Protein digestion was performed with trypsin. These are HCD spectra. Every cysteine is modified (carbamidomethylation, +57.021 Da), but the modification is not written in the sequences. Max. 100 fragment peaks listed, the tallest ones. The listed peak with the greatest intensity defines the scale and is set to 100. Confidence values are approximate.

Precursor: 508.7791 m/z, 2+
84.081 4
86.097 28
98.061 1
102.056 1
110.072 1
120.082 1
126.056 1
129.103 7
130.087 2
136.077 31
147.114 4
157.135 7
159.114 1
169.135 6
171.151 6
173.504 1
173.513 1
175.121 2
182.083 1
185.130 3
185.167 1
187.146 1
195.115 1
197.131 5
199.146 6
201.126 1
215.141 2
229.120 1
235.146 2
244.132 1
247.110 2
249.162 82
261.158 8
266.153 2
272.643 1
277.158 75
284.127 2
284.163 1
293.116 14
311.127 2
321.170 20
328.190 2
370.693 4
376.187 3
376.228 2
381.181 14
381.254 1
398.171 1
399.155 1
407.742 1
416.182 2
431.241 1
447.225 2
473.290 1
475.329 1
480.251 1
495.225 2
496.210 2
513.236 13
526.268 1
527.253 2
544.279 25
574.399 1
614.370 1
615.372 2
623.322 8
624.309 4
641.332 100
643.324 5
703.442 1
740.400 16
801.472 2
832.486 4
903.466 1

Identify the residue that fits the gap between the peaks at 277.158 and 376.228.
The gap amounts to 99.070; the matching residue is valine (V) at residue mass 99.068.

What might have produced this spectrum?
LYVPPADNK (99%)

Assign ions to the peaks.
84.08 (imm K-NH3), 86.10 (imm L/I), 129.10 (y1-H2O), 130.09 (y1-NH3), 136.08 (imm Y), 147.11 (y1), 169.14 (int VP-CO), 195.12 (int PP), 197.13 (int VP), 244.13 (y2-NH3), 249.16 (a2), 261.16 (y2), 266.15 (int PPA), 272.64 (y5 2+), 277.16 (b2), 284.13 (int PAD), 321.17 (y6 2+), 376.19 (y3), 376.23 (b3), 381.18 (int PPAD), 398.17 (int PADN), 447.23 (y4), 495.23 (int PPADN), 526.27 (y5-H2O), 527.25 (y5-NH3), 544.28 (y5), 623.32 (y6-H2O), 624.31 (y6-NH3), 641.33 (y6), 740.40 (y7), 903.47 (y8)

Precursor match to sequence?
We calculate m/z 508.7742, so the error is +9.6 ppm.